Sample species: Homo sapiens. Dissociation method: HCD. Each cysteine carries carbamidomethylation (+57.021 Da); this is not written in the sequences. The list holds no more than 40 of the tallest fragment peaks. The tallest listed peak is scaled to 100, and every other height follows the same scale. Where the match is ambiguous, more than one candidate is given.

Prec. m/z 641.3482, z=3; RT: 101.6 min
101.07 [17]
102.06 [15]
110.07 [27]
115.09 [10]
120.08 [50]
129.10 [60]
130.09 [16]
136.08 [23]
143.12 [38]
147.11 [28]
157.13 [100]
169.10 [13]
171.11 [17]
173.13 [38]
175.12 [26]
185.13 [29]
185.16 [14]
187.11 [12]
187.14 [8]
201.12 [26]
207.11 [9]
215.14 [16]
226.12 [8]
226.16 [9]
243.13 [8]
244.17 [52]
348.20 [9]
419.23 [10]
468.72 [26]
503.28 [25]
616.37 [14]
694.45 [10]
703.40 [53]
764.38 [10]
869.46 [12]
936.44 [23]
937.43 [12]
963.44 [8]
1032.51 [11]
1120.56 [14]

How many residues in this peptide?
Residue count: 19.

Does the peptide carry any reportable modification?
Nope.

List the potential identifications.
AIPLHASSLDDVSLASTPK (confidence 99%)

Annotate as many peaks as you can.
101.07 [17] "?"
102.06 [15] "?"
110.07 [27] "imm H"
115.09 [10] "?"
120.08 [50] "?"
129.10 [60] "y1-H2O"
130.09 [16] "y1-NH3"
136.08 [23] "?"
143.12 [38] "?"
147.11 [28] "y1"
157.13 [100] "a2"
169.10 [13] "int(VS-H2O)"
171.11 [17] "?"
173.13 [38] "int(SL-CO)"
175.12 [26] "?"
185.13 [29] "b2"
185.16 [14] "?"
187.11 [12] "int(VS)"
187.14 [8] "?"
201.12 [26] "int(SL)"
207.11 [9] "?"
215.14 [16] "?"
226.12 [8] "?"
226.16 [9] "y2-H2O"
243.13 [8] "?"
244.17 [52] "y2"
348.20 [9] "int(PLH)"
419.23 [10] "?"
468.72 [26] "?"
503.28 [25] "y5"
616.37 [14] "y6"
694.45 [10] "?"
703.40 [53] "y7"
764.38 [10] "y15²⁺"
869.46 [12] "?"
936.44 [23] "?"
937.43 [12] "?"
963.44 [8] "?"
1032.51 [11] "?"
1120.56 [14] "b11"